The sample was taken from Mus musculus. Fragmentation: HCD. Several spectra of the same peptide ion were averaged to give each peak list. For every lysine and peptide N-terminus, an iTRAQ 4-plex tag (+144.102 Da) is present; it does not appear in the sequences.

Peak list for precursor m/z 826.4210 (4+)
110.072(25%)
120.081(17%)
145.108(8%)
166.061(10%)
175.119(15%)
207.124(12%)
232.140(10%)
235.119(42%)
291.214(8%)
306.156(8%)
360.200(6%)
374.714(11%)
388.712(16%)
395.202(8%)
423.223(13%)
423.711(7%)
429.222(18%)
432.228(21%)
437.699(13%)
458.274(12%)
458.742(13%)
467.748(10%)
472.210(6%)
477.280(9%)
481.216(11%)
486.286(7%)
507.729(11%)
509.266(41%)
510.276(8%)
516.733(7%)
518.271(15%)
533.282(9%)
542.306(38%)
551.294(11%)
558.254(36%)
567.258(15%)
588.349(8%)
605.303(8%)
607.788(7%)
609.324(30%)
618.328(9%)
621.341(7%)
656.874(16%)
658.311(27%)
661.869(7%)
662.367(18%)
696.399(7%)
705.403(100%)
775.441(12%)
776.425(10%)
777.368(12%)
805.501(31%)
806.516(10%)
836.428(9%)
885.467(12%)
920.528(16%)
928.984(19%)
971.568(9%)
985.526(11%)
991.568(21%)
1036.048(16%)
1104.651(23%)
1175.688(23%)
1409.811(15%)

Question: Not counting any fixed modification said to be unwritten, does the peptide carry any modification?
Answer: Yes. To report: phosphorylation on S3.

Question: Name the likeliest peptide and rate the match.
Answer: SQS(ph)LPHSATVTLSGTSDPHALADSALSKR (0.98)

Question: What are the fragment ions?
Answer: 175.119 [y1] | 805.501 [y6] | 920.528 [y7] | 991.568 [y8] | 1104.651 [y9] | 1175.688 [y10] | 588.349 [y10^2] | 656.874 [y11^2] | 1409.811 [y12] | 705.403 [y12^2] | 885.467 [y16^2] | 928.984 [y17^2] | 985.526 [y18^2] | 1036.048 [y19^2] | 232.140 [b1] | 360.200 [b2] | 437.699 [b6^2] | 481.216 [b7^2] | 516.733 [b8^2] | 567.258 [b9^2] | 696.399 [y12-18^2] | 429.222 [b3-98] | 542.306 [b4-98] | 776.425 [b6-98] | 388.712 [b6-98^2] | 432.228 [b7-98^2] | 472.210 [b7-18^2] | 467.748 [b8-98^2] | 507.729 [b8-18^2] | 518.271 [b9-98^2] | 558.254 [b9-18^2] | 607.788 [b10-18^2] | 618.328 [b11-98^2] | 658.311 [b11-18^2] | 207.124 [PH-28 internal] | 235.119 [PH internal] | 306.156 [PHA internal] | 605.303 [PHALAD internal] | 110.072 [imm H] | 145.108 [whole tag] | 806.516 [y6 isotope]

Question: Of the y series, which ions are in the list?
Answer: y1, y6, y7, y8, y9, y10, y11, y12, y16, y17, y18 and y19.

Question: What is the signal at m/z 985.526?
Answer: mz=985.526; ion=y18^2; description=the last 18 residues (LSGTSDPHALADSALSKR), charge 2+

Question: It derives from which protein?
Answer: TBC1 domain family member 22A (Tbc1d22a, Q8R5A6), residues 164 to 192.

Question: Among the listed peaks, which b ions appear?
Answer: b1, b2, b6, b7, b8 and b9.